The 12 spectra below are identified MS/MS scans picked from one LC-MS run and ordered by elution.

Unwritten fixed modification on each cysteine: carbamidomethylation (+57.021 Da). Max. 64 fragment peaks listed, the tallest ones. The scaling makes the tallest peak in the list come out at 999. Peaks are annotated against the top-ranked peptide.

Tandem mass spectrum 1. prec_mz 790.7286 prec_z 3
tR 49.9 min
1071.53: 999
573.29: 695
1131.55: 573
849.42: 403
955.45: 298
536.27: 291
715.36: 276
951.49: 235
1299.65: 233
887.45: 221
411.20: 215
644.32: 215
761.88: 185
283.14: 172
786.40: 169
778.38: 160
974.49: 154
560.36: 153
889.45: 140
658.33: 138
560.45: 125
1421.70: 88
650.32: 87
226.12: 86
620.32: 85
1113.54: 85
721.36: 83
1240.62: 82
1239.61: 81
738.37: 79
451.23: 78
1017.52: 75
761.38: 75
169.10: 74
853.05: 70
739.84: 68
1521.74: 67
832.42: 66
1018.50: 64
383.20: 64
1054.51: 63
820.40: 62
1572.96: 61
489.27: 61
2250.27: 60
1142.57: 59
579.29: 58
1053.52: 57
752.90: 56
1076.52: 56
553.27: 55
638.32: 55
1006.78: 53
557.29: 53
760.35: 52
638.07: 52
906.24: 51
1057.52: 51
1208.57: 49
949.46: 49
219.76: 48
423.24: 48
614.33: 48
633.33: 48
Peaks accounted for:
573.29,y5
644.32,y6
715.36,y7
786.40,y8
887.45,y9
974.49,y10
1071.53,y11
536.27,y11++
1142.57,y12
1239.61,y13
620.32,y13++
1521.74,y17
761.38,y17++
832.42,y19++
411.20,b6
579.29,b8
650.32,b9
778.38,b11
849.42,b12
1017.52,b14
1131.55,b16
1299.65,b18
1053.52,y11-H2O
1054.51,y11-NH3
1113.54,b16-H2O
383.20,a6
169.10,PA internal
226.12,GPA internal
283.14,AGGP internal
451.23,PAGGPA internal
Shortlist:
1) GAGGPAPAAGAAPAGGPAPSTAAAPAEEK - 0.99
Error: +1.2 ppm; Share of listed intensity explained: 67%; Stretches of unproven order: G1-A6, P7-A8, P13-A14, P25-K29

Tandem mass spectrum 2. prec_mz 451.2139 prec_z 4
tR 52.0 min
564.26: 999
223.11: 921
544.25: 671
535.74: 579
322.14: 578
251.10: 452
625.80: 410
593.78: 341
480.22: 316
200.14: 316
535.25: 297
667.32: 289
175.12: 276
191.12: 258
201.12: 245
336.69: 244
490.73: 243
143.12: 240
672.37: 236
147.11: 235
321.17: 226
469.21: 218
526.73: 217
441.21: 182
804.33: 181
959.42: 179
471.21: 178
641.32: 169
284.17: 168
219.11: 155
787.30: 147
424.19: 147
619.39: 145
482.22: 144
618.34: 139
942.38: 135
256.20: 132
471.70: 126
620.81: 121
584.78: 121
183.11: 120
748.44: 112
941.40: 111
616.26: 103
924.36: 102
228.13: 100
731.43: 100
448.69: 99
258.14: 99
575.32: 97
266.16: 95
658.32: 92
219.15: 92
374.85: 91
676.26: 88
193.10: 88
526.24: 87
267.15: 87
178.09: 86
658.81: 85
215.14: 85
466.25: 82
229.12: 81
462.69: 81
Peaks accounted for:
147.11,y1
284.17,y2
480.22,y7++
544.25,y8++
593.78,y9++
667.32,y10++
251.10,b2
322.14,b3
469.21,b4
266.16,y2-H2O
267.15,y2-NH3
535.25,y8-H2O++
535.74,y8-NH3++
584.78,y9-H2O++
223.11,a2
441.21,a4
191.12,AF-CO internal
200.14,VQ-CO internal
219.11,AF internal
228.13,VQ internal
Shortlist:
1) SYAFFVQTCREEHK - 0.99
Error: +0.6 ppm; Share of listed intensity explained: 47%; Stretches of unproven order: S1-Y2, T8-E12

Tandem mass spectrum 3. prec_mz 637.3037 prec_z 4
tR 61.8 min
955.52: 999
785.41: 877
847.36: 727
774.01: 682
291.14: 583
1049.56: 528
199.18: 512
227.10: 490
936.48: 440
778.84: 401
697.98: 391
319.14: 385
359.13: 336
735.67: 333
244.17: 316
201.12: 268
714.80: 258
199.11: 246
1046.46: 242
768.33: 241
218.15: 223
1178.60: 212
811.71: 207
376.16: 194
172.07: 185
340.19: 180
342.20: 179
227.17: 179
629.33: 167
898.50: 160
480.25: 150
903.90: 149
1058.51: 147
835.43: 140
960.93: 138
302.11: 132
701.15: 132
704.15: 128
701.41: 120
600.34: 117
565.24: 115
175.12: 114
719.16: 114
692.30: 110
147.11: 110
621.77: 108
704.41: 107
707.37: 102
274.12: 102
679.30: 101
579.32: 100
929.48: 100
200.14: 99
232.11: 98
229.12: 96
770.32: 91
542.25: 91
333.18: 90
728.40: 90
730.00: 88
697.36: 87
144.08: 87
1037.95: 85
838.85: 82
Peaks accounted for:
175.12,y1
621.77,y10++
714.80,y11++
778.84,y12++
847.36,y13++
565.24,y13+++
903.90,y14++
960.93,y15++
1046.46,y17++
697.98,y17+++
735.67,y18+++
774.01,y19+++
811.71,y20+++
227.17,b2
342.20,b3
770.32,y12-NH3++
838.85,y13-NH3++
1037.95,y17-NH3++
199.18,a2
Shortlist:
1) ILDLGNNIHQWCGSNSNRYER - 0.99
Error: -0.9 ppm; Share of listed intensity explained: 34%; Stretches of unproven order: G5-N6, C12-E20

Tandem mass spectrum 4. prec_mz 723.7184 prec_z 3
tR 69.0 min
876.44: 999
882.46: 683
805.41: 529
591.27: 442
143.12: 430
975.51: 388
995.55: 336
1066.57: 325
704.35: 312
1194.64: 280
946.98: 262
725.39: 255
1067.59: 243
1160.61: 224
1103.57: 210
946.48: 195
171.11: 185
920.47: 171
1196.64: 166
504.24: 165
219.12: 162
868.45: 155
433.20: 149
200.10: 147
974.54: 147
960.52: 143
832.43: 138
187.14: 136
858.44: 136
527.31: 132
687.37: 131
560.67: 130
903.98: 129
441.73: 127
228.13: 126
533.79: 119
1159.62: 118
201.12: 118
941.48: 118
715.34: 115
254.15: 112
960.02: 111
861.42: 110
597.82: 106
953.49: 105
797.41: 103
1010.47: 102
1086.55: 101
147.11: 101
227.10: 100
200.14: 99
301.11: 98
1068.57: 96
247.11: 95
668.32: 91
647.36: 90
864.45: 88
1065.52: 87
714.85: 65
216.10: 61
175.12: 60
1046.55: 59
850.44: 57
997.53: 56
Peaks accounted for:
147.11,y1
433.20,y4
504.24,y5
591.27,y6
704.35,y7
805.41,y8
876.44,y9
975.51,y10
1103.57,y11
527.31,b5
882.46,b8
441.73,b8++
995.55,b9
1066.57,b10
533.79,b10++
1194.64,b11
597.82,b11++
647.36,b12++
858.44,y9-H2O
1086.55,y11-NH3
864.45,b8-H2O
143.12,VA-CO internal
171.11,VA internal
200.10,AQ internal
200.14,QV-CO internal
201.12,VT internal
227.10,PE internal
228.13,QV internal
668.32,PEEIAQ internal
Shortlist:
1) KPVTTPEEIAQVATISANGDK - 0.99
Error: +0.4 ppm; Share of listed intensity explained: 61%; Stretches of unproven order: K1-T5, P6-E8, N18-D20

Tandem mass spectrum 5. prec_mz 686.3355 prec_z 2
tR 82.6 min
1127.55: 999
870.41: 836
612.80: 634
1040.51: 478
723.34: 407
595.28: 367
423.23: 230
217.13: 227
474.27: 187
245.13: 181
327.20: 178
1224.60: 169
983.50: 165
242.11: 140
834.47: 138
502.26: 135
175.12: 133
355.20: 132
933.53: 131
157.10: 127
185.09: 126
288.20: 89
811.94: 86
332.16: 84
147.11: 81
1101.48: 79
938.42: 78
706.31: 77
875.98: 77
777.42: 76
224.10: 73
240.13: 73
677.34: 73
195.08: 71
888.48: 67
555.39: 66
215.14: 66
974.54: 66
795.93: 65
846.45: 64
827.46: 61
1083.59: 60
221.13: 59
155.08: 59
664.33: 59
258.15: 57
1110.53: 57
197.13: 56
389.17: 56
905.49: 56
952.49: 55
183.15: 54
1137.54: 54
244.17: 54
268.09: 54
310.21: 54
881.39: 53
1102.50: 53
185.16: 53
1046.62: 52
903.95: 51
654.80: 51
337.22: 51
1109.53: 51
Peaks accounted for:
175.12,y1
423.23,y3
595.28,y5
723.34,y6
870.41,y7
983.50,y8
1040.51,y9
1127.55,y10
1224.60,y11
612.80,y11++
245.13,b2
332.16,b3
502.26,b5
706.31,y6-NH3
1109.53,y10-H2O
1110.53,y10-NH3
217.13,a2
474.27,a5
157.10,PS-CO internal
185.09,PS internal
224.10,PSG-H2O internal
240.13,SGL-H2O internal
242.11,PSG internal
258.15,SGL internal
355.20,PSGL internal
Shortlist:
1) FPSGLFQGDTFR - 0.99
Error: -4.0 ppm; Share of listed intensity explained: 69%; Stretches of unproven order: G8-D9, T10-F11

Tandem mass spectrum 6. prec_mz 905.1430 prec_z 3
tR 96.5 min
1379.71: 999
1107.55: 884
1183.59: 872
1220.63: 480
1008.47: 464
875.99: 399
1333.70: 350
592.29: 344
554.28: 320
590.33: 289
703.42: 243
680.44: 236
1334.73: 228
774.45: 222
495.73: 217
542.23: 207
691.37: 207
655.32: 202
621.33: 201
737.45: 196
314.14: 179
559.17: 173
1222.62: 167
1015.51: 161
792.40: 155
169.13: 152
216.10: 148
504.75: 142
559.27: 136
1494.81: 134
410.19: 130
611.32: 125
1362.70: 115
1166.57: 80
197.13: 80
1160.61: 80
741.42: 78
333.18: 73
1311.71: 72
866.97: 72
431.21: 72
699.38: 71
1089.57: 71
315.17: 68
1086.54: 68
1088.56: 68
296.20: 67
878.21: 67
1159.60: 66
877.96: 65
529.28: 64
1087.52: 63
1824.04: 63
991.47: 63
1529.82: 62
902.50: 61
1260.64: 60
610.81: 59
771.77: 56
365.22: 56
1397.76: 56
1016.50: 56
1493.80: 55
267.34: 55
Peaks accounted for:
314.14,y3
542.23,y6
655.32,y7
1015.51,y10
1086.54,y11
1183.59,y12
592.29,y12++
1379.71,y14
621.33,b6
792.40,b8
1008.47,b10
504.75,b10++
1107.55,b11
554.28,b11++
1220.63,b12
610.81,b12++
1333.70,b13
1529.82,b15
1166.57,y12-NH3
1362.70,y14-NH3
1222.62,y25-H2O++
431.21,b9-H2O++
495.73,b10-H2O++
169.13,PV-CO internal
197.13,PV internal
365.22,PVPA internal
529.28,PAFNV internal
611.32,b12++ isotope
Shortlist:
1) HIADLAGNSEVILPVPAFNVINGGSHA picked at isotope +1 - 0.90
Share of listed intensity explained: 63%; Stretches of unproven order: H1-A6, G7-N8, S9-E10, P14-V15, F18-V20, N22-G24, S25-A27

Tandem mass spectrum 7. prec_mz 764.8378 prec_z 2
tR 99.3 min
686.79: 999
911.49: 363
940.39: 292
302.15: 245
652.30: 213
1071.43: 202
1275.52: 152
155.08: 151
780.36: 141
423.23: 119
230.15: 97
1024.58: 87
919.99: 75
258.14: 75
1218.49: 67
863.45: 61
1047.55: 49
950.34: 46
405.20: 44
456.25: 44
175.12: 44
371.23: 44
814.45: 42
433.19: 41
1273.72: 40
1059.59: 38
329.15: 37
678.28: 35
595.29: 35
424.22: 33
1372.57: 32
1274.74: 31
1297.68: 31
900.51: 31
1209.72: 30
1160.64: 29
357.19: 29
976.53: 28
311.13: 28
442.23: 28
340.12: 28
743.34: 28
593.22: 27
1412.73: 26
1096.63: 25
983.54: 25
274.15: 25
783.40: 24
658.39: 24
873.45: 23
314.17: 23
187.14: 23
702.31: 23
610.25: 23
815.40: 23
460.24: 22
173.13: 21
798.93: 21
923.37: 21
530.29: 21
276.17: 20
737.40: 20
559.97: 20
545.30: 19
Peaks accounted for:
175.12,y1
276.17,y2
423.23,y3
595.29,y5
652.30,y6
780.36,y7
940.39,y8
1071.43,y9
1218.49,y10
1275.52,y11
1372.57,y12
686.79,y12++
923.37,y8-NH3
678.28,y12-NH3++
155.08,PG internal
302.15,PGF internal
433.19,PGFM internal
593.22,PGFMC internal
Shortlist:
1) (carb)-IPGFMCQGGDFTR - 0.99
Error: +0.8 ppm; Share of listed intensity explained: 60%; Stretches of unproven order: G9-D10

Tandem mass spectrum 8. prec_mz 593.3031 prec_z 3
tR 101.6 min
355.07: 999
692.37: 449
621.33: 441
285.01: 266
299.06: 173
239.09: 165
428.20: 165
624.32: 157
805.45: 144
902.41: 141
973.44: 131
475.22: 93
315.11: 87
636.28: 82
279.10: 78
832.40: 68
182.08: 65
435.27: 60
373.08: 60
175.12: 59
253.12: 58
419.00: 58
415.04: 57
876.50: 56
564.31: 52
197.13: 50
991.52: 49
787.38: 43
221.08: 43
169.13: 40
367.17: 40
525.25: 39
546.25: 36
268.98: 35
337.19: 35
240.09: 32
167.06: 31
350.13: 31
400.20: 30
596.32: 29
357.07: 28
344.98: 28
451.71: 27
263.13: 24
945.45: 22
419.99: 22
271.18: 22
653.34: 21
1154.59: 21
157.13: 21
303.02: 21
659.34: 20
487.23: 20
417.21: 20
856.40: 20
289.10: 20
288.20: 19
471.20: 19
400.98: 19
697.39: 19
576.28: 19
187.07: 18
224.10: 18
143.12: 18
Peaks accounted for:
175.12,y1
288.20,y2
435.27,y3
564.31,y4
621.33,y5
692.37,y6
805.45,y7
991.52,y9
1154.59,y10
315.11,b3
428.20,b4
525.25,b5
624.32,b6
787.38,b7
902.41,b8
973.44,b9
271.18,y2-NH3
400.20,a4
596.32,a6
945.45,a9
169.13,PV-CO internal
187.07,DA internal
197.13,PV internal
279.10,YD internal
350.13,YDA internal
475.22,PVYD internal
659.34,PVYDAL internal
Shortlist:
1) PGCLPVYDALAGEFIR - 0.99
Error: +0.3 ppm; Share of listed intensity explained: 48%; Stretches of unproven order: P1-C3

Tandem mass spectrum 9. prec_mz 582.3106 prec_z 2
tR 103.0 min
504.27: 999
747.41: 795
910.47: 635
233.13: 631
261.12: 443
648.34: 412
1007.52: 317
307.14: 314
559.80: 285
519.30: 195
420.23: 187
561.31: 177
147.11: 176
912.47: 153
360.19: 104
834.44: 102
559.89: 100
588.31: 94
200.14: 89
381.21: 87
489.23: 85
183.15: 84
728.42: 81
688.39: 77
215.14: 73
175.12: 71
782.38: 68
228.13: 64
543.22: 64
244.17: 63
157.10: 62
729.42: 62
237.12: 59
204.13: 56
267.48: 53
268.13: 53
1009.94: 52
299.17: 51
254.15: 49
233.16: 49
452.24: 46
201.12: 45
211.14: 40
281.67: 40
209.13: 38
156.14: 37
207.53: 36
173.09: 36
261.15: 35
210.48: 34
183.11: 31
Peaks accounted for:
147.11,y1
307.14,y2
420.23,y3
519.30,y4
648.34,y5
747.41,y6
910.47,y7
1007.52,y8
504.27,y8++
157.10,b1
254.15,b2
233.13,PY-CO internal
261.12,PY internal
360.19,PYV internal
489.23,PYVE internal
Shortlist:
1) (carb)-LPYVEVLCK - 0.99
Error: +0.9 ppm; Share of listed intensity explained: 68%; Stretches of unproven order: none

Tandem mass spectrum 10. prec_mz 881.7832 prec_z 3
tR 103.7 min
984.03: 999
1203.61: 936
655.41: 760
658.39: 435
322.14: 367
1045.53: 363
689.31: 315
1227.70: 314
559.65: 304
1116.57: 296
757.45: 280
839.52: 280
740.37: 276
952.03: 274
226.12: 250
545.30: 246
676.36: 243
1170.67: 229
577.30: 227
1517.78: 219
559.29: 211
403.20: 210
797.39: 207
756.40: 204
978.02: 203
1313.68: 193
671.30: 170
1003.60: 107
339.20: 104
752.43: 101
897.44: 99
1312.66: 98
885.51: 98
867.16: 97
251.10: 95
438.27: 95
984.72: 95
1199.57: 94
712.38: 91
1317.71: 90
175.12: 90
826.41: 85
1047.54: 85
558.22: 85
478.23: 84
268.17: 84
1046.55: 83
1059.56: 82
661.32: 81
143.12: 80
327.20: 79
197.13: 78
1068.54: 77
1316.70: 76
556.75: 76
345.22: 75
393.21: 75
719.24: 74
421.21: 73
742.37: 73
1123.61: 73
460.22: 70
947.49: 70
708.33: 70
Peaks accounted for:
175.12,y1
345.22,y3
545.30,y5
658.39,y6
757.45,y7
885.51,y8
1045.53,y9
1116.57,y10
1203.61,y11
1316.70,y12
1517.78,y14
978.02,y18++
689.31,b7
558.22,b6-H2O
671.30,b7-H2O
661.32,a7
268.17,GIP internal
339.20,IPQ internal
438.27,PQLV internal
1317.71,y12 isotope
Shortlist:
1) TDSSQGIPQLVSNISACQVIAEAVR - 0.99
Error: -2.1 ppm; Share of listed intensity explained: 36%; Stretches of unproven order: T1-I7, P8-V11, S12-N13, A21-E22, A23-V24

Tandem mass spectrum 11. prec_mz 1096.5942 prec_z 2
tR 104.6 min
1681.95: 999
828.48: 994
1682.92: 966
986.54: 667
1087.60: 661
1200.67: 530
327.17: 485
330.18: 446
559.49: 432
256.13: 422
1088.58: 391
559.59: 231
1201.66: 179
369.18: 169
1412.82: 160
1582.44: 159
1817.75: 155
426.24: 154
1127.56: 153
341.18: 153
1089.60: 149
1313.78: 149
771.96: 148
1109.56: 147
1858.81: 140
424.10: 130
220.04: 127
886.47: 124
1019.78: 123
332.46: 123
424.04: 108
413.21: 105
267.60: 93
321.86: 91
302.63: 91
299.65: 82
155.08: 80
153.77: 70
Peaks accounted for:
828.48,y8
986.54,y10
1087.60,y11
1200.67,y12
1313.78,y13
1412.82,y14
1681.95,y17
330.18,b3-H2O
155.08,PG internal
256.13,GTP internal
369.18,PGDV internal
Shortlist:
1) VTFYPGDVILTGTPPGVGVFR - 0.90
Error: +2.8 ppm; Share of listed intensity explained: 50%; Stretches of unproven order: V1-Y4, P5-D7, G12-T13, P14-R21

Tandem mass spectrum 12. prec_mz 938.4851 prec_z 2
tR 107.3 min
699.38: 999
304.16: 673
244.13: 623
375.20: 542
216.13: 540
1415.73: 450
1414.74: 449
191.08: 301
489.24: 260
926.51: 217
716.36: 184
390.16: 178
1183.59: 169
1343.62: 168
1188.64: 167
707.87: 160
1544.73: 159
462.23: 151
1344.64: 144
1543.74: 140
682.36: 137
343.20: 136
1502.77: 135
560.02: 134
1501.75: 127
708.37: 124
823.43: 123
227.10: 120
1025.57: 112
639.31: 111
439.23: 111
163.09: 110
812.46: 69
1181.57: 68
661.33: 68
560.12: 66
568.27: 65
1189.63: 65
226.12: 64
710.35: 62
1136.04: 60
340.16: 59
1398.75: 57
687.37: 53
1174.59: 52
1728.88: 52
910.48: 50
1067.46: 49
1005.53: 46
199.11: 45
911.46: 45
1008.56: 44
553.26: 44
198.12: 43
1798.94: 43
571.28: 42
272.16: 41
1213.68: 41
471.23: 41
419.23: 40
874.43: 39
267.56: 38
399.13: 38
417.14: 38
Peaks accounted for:
489.24,y5
699.38,y7
812.46,y8
926.51,y9
1025.57,y10
1188.64,y11
1414.74,y13
707.87,y13++
191.08,b1
304.16,b2
375.20,b3
462.23,b4
1501.75,b13
682.36,y7-NH3
1008.56,y10-NH3
163.09,a1
199.11,PE-CO internal
227.10,PE internal
272.16,LAS internal
390.16,PEY internal
716.36,PEYVNL internal
1415.73,y13 isotope
Shortlist:
1) (carb)-FLASPEYVNLPINGNGK - 0.99
Error: +1.6 ppm; Share of listed intensity explained: 57%; Stretches of unproven order: P5-E6, P11-I12, G14-K17

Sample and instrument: The sample was sourced from Homo sapiens. Spectra were acquired by HCD fragmentation.